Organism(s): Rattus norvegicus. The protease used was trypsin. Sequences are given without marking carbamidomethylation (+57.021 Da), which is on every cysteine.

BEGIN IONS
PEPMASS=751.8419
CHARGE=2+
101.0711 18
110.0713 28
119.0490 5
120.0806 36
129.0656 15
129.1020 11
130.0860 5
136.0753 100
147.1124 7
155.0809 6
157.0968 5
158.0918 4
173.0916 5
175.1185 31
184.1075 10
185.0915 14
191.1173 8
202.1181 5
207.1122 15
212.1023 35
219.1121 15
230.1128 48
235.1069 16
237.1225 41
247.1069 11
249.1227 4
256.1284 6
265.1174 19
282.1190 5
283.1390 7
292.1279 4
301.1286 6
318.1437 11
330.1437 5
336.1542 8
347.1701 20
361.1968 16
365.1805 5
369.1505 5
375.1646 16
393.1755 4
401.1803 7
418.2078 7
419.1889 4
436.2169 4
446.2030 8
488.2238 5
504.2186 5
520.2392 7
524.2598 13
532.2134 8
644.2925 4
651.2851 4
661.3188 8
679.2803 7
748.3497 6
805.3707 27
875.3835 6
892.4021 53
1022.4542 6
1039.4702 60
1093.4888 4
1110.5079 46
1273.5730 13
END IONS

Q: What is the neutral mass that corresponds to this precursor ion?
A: Multiplying (m/z − 1.00728) by 2 gives a neutral mass of 1501.669 Da.

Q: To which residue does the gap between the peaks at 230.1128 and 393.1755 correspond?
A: With a residue mass of 163.0633, tyrosine (Y) matches the gap of 163.0627.

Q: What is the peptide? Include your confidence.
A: GATYAFSGSHYWR
Confidence in the match: near certain
Also possible: none

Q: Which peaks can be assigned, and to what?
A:
ion	m/z
y1	175.1185
y2	361.1968
y3	524.2598
y4	661.3188
y5	748.3497
y6	805.3707
y7	892.4021
y8	1039.4702
y8++	520.2392
y9	1110.5079
y10	1273.5730
b2	129.0656
b3	230.1128
b4	393.1755
y1-NH3	158.0918
y4-NH3	644.2925
y7-NH3	875.3835
y9-NH3	1093.4888
b3-H2O	212.1023
b4-H2O	375.1646
b5-H2O	446.2030
a2	101.0711
a3	202.1181
a4	365.1805
int AT-H2O	155.0809
int AT	173.0916
int AF-CO	191.1173
int YA-CO	207.1122
int AF	219.1121
int YA	235.1069
int TY-CO	237.1225
int TY-H2O	247.1069
int TY	265.1174
int GSH	282.1190
int FSG	292.1279
int HY	301.1286
int ATY-H2O	318.1437
int ATY	336.1542
int SGSH	369.1505
Imm-H	110.0713
Imm-F	120.0806
Imm-Y	136.0753

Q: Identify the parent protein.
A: Hemopexin (Hpx, P20059), residues 270 to 282.

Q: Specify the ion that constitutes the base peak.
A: The identity of the m/z 136.0753 peak is Imm-Y: the immonium ion of tyrosine.